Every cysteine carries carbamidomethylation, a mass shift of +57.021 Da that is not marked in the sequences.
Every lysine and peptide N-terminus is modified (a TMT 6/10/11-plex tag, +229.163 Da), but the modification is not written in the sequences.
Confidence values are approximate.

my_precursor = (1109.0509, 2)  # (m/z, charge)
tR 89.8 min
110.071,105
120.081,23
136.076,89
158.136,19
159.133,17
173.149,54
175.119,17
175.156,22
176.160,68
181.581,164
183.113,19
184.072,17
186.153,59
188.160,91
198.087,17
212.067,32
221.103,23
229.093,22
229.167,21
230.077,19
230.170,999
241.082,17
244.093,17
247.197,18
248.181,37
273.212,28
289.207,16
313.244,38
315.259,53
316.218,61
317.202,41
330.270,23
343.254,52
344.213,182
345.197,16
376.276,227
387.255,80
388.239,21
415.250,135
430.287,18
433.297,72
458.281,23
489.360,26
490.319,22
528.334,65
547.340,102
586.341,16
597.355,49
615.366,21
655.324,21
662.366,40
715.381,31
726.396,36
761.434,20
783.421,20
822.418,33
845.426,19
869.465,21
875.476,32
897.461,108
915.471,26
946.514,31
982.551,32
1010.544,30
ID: NALS[Phospho]EGNIYANVDNGK
Confidence: strong
Runners-up: NALSEGNIY[Phospho]ANVDNGK (very weak)
Localization is not certain.
Mods: phosphorylation on S4 | Explained intensity: 61% | Observed mass: 2216.087 Da
Matched peaks, assuming the first: intact tag (230.170) | y1 (376.276) | b1 (344.213) | b2 (415.250) | b7-H3PO4 (897.461) | y3 (547.340) | Imm-Y (136.076) | a2 (387.255) | y2 (433.297) | b3 (528.334) | a1 (316.218) | b4-H3PO4 (597.355) | y4 (662.366) | b5-H3PO4 (726.396) | y6 (875.476) | y7 (946.514) | b8-H3PO4 (1010.544) | y5 (761.434) | b6-H3PO4 (783.421)

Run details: Origin (species): Plasmodium falciparum 3D7. The sample: strain: 3D7 DiCre PP7-HA:loxP; material: schizonts (saponin-lysed parasite pellet); medium: RPMI 1640 with Albumax II in human erythrocytes; extract: SMOAC phosphopeptide enrichment, basic reversed-phase fractionation; tmt channels: vehicle (DMSO) vs rapamycin-induced PP7 disruption, 5 each; fraction: fraction 4. Enzymatic digestion was performed using trypsin. These are HCD spectra acquired on Orbitrap Eclipse.